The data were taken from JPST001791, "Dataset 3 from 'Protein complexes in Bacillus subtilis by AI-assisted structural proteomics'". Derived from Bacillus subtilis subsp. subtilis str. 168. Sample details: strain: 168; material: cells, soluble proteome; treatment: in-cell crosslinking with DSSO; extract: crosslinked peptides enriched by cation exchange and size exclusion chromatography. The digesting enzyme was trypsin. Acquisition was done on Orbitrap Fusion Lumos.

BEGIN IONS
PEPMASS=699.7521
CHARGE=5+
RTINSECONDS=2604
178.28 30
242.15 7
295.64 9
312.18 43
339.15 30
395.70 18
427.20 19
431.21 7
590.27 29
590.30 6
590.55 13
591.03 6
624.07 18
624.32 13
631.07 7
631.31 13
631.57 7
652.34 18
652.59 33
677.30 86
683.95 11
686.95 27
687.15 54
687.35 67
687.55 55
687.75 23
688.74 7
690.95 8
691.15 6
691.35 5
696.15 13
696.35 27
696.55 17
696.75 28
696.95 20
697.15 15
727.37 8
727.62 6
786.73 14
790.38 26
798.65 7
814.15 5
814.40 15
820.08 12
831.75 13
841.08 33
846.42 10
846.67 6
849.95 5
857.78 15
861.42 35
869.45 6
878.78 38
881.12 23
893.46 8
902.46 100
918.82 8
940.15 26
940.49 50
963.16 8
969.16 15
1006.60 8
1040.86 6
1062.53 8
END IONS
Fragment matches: 312.18 is y2 +HR, 427.20 is y3 +D, 590.27 is y4 +Y, 295.64 is y4(2+), 677.30 is y5 +S, 339.15 is y5(2+), 790.38 is y6 +L, 395.70 is y6(2+), 861.42 is y7 +A, 431.21 is y7(2+), 242.15 is b2 +IQ, 1006.60 is b9, 786.73 is b19(3+), 841.08 is b20(3+) +Y, 878.78 is b21(3+) +I, 902.46 is b22(3+) +A, 940.15 is b23(3+) +L, 969.16 is b24(3+) +S, 686.95 is p-CH4SO(5+), 696.15 is p-H2O(5+), 696.35 is p-NH3(5+), 687.15 is p-CH4SO(5+)+i, 687.35 is p-CH4SO(5+)+2i, 687.55 is p-CH4SO(5+)+3i, 696.55 is p-NH3(5+)+i, 696.75 is p-NH3(5+)+2i, 696.95 is p-NH3(5+)+3i, 940.49 is b23(3+)+i
Best hit: IQLRPVAIDEERFENRPM[+15.9949]M[+15.9949]YIALSYDHR (confidence 0.90)
Formula: C153H240N44O46S2
Theoretical neutral mass: 3493.7235 Da
Cleavages seen: 10 of 27
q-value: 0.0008
Organism: Bacillus subtilis
Precursor neutral mass: 3493.724 Da
Stretches of unproven order: I1-Q2, L3-D9, E10-M19, H27-R28